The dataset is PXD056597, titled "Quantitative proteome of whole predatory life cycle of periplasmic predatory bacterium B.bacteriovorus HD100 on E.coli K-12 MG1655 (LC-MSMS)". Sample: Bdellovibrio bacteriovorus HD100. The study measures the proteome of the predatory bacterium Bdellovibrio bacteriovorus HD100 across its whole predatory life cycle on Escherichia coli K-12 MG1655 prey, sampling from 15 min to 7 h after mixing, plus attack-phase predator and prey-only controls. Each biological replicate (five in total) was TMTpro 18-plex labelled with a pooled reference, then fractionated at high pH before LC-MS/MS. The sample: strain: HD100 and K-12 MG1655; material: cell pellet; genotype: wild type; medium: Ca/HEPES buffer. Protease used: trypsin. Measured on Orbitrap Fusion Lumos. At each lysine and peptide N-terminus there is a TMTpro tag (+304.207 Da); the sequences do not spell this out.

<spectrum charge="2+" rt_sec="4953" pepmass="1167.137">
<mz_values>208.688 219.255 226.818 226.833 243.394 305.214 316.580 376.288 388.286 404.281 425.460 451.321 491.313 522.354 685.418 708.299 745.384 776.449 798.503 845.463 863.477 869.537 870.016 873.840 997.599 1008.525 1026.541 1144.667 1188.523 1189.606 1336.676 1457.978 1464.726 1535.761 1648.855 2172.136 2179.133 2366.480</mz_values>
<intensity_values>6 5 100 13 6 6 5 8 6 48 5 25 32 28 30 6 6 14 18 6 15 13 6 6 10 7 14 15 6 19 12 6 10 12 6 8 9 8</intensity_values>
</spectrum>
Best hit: VSPTSSYYFQALYAK (0.99)
Modified residues: only the fixed ones; Chemical formula: C98[13C]14H167N19[15N]4O30; Calculated monoisotopic mass: 2332.2600 Da; Protein: Tetratricopeptide repeat protein (Bd0831, Q6MPL8); Protein positions: 186-200; Organism: Bdellovibrio bacteriovorus; Precursor neutral mass: 2332.259 Da; Order taken from the database: P3-S5
Ions assigned: 305.214 tag ion, 376.288 a1, 404.281 b1, 451.321 y1, 491.313 b2, 522.354 y2, 685.418 y3, 776.449 b5, 798.503 y4, 845.463 b6-H2O, 863.477 b6, 869.537 y5, 997.599 y6, 1008.525 b7-H2O, 1026.541 b7, 1144.667 y7, 1189.606 b8, 1336.676 b9, 1464.726 b10, 1535.761 b11, 1648.855 b12